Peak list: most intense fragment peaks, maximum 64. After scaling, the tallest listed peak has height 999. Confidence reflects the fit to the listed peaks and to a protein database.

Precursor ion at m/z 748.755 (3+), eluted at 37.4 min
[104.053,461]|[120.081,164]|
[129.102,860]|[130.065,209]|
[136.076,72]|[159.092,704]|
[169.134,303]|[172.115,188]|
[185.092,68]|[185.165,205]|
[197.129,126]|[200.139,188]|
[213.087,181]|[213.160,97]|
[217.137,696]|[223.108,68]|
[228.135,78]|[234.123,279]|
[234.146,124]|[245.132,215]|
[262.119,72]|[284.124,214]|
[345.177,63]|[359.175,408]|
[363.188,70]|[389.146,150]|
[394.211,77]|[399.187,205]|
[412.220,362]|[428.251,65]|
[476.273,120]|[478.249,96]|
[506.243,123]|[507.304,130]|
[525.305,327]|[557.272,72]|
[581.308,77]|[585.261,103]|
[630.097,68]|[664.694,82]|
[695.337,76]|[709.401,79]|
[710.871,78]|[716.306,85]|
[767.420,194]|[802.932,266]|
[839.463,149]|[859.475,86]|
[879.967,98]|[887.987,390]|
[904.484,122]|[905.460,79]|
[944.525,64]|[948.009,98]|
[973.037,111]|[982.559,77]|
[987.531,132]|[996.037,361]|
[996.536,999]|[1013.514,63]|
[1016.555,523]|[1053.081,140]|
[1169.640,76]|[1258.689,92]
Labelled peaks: 104.053 imm(M); 185.165 a2; 213.160 b2; 228.135 internal-GLG; 359.175 y7-NH3^2; 710.871 y14^2; 767.420 y15^2; 802.932 y16^2; 859.475 y17^2; 887.987 y18^2; 944.525 y19^2; 973.037 y20^2; 1016.555 y21^2
Peptide call: VLSGLGIAIVSTSRGVMTGAQAR 0.90
Backbone bonds with an ion: 8 of 22 | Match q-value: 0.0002 | Source protein: Small ribosomal subunit protein uS8 (rpsH, B2UQM4) | Position in protein: 98-120 | Taxon: Akkermansia muciniphila | Observed mass: 2243.243 Da | Residues whose order the peaks leave open: V1-L2, V10-R23

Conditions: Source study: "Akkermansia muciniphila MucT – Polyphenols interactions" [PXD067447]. Organism(s): Akkermansia muciniphila ATCC BAA-835. Conditions of this sample: strain: MucT (ATCC BAA-835); material: cells; medium: basal medium; treatment: vehicle control; time: 21 h. Protease used: trypsin. The instrument was Orbitrap Exploris 480, and the fragmentation method was HCD.